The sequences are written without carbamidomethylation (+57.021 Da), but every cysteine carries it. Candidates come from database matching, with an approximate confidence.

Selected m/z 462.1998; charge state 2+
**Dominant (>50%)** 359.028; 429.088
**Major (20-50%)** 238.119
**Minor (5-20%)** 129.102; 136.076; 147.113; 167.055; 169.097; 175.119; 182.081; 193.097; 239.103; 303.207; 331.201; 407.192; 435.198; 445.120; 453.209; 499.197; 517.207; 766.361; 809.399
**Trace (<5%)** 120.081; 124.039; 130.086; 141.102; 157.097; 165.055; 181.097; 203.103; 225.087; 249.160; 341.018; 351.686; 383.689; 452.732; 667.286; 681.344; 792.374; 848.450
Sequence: GMGP[+15.9949]GTPAGY (75%)
Identified fragments: 407.192 y4; 182.081 y1; 239.103 y2; 136.076 imm Y; 499.197 b6-H2O; 517.207 b6; 667.286 b8-H2O

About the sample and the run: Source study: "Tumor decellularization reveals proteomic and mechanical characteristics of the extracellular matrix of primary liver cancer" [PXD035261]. Sample: Homo sapiens. Digestion was done with trypsin. Mass spectrometer Orbitrap Fusion Lumos, fragmentation HCD.